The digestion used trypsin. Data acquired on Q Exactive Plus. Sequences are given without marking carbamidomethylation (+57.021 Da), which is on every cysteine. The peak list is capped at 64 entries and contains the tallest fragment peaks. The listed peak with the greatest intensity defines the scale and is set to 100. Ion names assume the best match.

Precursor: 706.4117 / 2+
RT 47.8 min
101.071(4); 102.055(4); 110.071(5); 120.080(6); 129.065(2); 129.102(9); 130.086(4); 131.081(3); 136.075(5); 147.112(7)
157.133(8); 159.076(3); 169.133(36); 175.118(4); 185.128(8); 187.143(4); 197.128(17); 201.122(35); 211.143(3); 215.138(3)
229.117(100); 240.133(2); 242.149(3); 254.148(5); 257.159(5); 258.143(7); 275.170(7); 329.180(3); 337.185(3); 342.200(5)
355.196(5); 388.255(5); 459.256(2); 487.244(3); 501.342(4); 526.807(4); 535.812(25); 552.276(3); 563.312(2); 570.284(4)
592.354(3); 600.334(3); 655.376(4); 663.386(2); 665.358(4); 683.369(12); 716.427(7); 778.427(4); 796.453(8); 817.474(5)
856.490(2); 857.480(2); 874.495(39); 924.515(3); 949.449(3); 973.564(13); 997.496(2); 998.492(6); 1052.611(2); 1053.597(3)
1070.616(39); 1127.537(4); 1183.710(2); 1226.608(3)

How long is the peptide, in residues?
Residues: 13.

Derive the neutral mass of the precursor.
With 1.00728 as the proton mass, (m/z − 1.00728) × 2 = 1410.809 Da.

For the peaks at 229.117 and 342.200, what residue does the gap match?
With a residue mass of 113.084, leucine or isoleucine (L/I) matches the gap of 113.083.

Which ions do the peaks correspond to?
147.112  y1 +K
275.170  y2 +Q
388.255  y3 +I
501.342  y4 +L
716.427  y6 +SQ
817.474  y7 +T
874.495  y8 +G
973.564  y9 +V
1070.616  y10 +P
535.812  y10^2+
1183.710  y11 +I
592.354  y11^2+
229.117  b2 +VE
342.200  b3 +I
129.102  y1-H2O
130.086  y1-NH3
257.159  y2-H2O
258.143  y2-NH3
856.490  y8-H2O
1052.611  y10-H2O
1053.597  y10-NH3
526.807  y10-H2O^2+
201.122  a2
131.081  internal-GT-CO
159.076  internal-GT
169.133  internal-PV-CO
197.128  internal-PV
211.143  internal-IP
242.149  internal-QL
254.148  internal-PVG
329.180  internal-SQL
355.196  internal-PVGT
570.284  internal-PVGTSQ
101.071  immonium Q
102.055  immonium E

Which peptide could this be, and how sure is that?
VEIPVGTSQLIQK [firm]

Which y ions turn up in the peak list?
y1, y2, y3, y4, y6, y7, y8, y9, y10 and y11.

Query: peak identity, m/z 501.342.
The peak at m/z 501.342 comes from y4, that is, the last 4 residues (LIQK), charge 1+.

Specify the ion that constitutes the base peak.
m/z 229.117 is b2: the first 2 residues (VE), charge 1+.

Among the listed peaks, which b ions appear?
b2 and b3.